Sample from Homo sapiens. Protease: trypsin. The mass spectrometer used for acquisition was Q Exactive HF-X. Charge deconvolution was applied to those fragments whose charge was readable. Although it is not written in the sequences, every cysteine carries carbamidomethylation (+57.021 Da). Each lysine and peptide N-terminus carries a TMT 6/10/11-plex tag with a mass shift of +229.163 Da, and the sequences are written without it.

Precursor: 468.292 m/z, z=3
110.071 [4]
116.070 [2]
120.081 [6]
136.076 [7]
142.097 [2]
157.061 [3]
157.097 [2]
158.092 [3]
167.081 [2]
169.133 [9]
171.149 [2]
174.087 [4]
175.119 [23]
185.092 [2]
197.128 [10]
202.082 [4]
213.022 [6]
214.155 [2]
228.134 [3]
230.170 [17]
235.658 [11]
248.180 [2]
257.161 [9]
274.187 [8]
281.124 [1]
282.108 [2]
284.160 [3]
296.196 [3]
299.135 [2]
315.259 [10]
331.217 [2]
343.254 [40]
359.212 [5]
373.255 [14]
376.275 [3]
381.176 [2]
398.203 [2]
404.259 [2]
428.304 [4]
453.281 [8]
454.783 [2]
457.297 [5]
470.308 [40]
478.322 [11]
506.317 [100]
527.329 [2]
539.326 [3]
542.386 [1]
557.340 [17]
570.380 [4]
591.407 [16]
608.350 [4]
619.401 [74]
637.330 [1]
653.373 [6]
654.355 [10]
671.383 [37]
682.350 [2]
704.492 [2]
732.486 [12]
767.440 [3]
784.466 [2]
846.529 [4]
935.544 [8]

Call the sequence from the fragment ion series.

The neutral mass of the precursor (m/z 468.292, 3+) is 1401.854 Da.

y ladder, read from the C-terminal end, beginning with water plus a proton (19.018):
y1 175.119: +156.101 = R
y2 274.187: +99.068 = V
y3 373.255: +99.068 = V
y4 470.308: +97.053 = P
y5 557.340: +87.032 = S
y6 671.383: +114.043 = N
y7 784.466: +113.083 = L/I
Interval from the last y ion to the full peptide (MH+): 618.40 = an unassigned stretch

b ladder, starting at 1.007 for a proton, read from the N-terminus:
b1 343.254: +342.247 = L/I with the terminal +229.16
b2 506.317: +163.063 = Y
b3 619.401: +113.084 = L/I
b4 732.486: +113.085 = L/I
b5 846.529: +114.043 = N

The matching sequence is LYLINSPVVR, which has a calculated mass of 1401.855 Da. The ladders do not distinguish L from I.

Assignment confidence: 0.99
Explained peaks:
| m/z | ion |
|---|---|
| 136.076 | immonium Y |
| 157.097 | SP-CO internal |
| 158.092 | y1-NH3+ |
| 167.081 | SP-H2O internal |
| 169.133 | PV-CO internal |
| 174.087 | NS-CO internal |
| 175.119 | y1+ |
| 185.092 | SP internal |
| 197.128 | PV internal |
| 202.082 | NS internal |
| 228.134 | IN internal |
| 230.170 | intact tag |
| 235.658 | y4++ |
| 257.161 | y2-NH3+ |
| 274.187 | y2+ |
| 281.124 | NSP-H2O internal |
| 284.160 | SPV internal |
| 296.196 | PVV internal |
| 299.135 | NSP internal |
| 315.259 | a1+ |
| 343.254 | b1+ |
| 373.255 | y3+ |
| 398.203 | NSPV internal |
| 453.281 | y4-NH3+ |
| 470.308 | y4+ |
| 478.322 | a2+ |
| 506.317 | b2+ |
| 539.326 | y5-H2O+ |
| 557.340 | y5+ |
| 591.407 | a3+ |
| 619.401 | b3+ |
| 653.373 | y6-H2O+ |
| 654.355 | y6-NH3+ |
| 671.383 | y6+ |
| 704.492 | a4+ |
| 732.486 | b4+ |
| 767.440 | y7-NH3+ |
| 784.466 | y7+ |
| 846.529 | b5+ |